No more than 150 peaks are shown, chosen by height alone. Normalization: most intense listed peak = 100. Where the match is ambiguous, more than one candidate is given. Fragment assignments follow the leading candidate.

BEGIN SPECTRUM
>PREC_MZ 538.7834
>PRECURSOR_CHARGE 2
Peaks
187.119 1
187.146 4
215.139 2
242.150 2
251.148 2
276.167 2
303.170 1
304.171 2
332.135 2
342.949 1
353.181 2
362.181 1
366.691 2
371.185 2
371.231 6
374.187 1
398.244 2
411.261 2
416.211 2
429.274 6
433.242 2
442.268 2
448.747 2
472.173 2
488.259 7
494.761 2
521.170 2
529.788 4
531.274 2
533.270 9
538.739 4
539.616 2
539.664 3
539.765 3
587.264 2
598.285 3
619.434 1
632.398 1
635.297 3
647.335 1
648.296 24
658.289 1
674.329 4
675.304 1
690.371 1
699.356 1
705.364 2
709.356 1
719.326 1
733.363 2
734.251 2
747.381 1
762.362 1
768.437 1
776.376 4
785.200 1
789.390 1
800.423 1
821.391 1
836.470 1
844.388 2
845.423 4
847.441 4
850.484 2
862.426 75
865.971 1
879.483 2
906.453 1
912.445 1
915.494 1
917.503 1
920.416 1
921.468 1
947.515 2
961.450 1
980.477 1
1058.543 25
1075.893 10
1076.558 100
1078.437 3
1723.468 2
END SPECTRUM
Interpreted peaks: {"276.167": "y2 +TR", "533.270": "y4 +EQ", "648.296": "y5 +D", "862.426": "y6 +K[hydroxyisobutyryl]", "488.259": "y7^2 +L", "215.139": "b2 +TL", "429.274": "b3 +K[hydroxyisobutyryl]", "411.261": "b3-H2O", "187.146": "a2", "1076.558": "p", "587.264": "int(K[hydroxyisobutyryl]DEQ)"}
Candidate sequences: {"TLK[hydroxyisobutyryl]DEQTR": "probable, 90%"}
Mods: hydroxyisobutyrylation on K3 | Elemental formula: C44H77N13O18 | Calculated monoisotopic mass: 1075.5510 Da | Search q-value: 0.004 | Source protein: Serine/threonine-protein kinase TAO3 (Taok3, Q8BYC6) | Taxon: Mus musculus | Stretches of unproven order: E5-Q6, T7-R8

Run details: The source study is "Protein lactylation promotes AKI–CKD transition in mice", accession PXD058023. Organism(s): Mus musculus. Digestion protease: trypsin. Spectrometer: timsTOF Pro. Peaks come from MaxQuant's processed lists, in which most multiply charged fragments are given as 1+.